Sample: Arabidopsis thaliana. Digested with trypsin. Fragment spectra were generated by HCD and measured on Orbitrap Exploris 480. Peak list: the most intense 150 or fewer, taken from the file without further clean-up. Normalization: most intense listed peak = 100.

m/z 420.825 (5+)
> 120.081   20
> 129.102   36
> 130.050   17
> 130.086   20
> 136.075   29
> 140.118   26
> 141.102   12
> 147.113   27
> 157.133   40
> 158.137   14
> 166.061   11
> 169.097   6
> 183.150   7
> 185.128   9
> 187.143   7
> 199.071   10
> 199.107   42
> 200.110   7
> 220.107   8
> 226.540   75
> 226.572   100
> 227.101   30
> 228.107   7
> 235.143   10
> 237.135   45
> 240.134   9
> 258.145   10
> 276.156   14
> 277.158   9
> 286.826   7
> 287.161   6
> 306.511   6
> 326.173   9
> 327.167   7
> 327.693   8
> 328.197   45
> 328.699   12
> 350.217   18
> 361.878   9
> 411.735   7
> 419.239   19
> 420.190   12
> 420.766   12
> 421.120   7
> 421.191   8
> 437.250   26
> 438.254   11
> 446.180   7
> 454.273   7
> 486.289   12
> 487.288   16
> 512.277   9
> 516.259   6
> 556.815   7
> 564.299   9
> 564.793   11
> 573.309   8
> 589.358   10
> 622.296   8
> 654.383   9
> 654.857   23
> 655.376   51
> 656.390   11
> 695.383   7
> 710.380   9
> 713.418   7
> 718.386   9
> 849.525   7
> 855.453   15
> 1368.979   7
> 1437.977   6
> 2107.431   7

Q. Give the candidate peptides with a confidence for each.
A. VHISEPEPEVKHESLLEK - high, 99%

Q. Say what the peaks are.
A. 147.113: y1+, 276.156: y2+, 589.358: y5+, 718.386: y6+, 855.453: y7+, 654.857: y11++, 512.277: y13+++, 237.135: b2+, 350.217: b3+, 437.250: b4+, 129.102: y1-H2O+, 130.086: y1-NH3+, 258.145: y2-H2O+, 710.380: y12-H2O++, 326.173: PEV internal, 438.254: b4+ iso1

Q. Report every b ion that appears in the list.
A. b2, b3 and b4.

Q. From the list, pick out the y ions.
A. y1, y2, y5, y6, y7, y11 and y13.